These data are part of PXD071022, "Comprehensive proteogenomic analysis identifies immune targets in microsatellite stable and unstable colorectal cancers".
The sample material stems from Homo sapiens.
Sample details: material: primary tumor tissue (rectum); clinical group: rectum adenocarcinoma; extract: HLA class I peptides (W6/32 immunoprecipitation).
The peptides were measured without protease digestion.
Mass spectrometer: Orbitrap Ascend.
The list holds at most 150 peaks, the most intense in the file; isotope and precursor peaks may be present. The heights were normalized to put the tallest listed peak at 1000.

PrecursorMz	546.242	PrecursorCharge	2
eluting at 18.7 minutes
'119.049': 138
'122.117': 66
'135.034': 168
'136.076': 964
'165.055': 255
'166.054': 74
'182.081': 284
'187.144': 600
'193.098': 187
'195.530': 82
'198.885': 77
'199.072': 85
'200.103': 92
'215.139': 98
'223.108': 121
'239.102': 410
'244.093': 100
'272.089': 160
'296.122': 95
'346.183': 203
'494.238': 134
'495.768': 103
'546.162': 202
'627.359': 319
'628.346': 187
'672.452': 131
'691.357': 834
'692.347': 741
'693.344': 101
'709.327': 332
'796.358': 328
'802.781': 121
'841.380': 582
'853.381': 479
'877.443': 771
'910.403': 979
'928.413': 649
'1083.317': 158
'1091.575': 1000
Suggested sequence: YSSRSQSGGY
Certainty: very strong, 99%
Mods: none
Elemental formula: C45H66N14O18
Share of listed intensity explained: 43%
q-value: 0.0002
Measured neutral mass: 1090.469 Da
Residues the ladder does not order: S3-R4, S5-Q6
Matched peaks: 910.403 [b9], 136.076 [imm Y], 928.413 [y9], 841.380 [y8], 853.381 [b8], 239.102 [y2], 709.327 [b6], 796.358 [b7], 182.081 [y1], 494.238 [b4], 223.108 [a2], 296.122 [y3]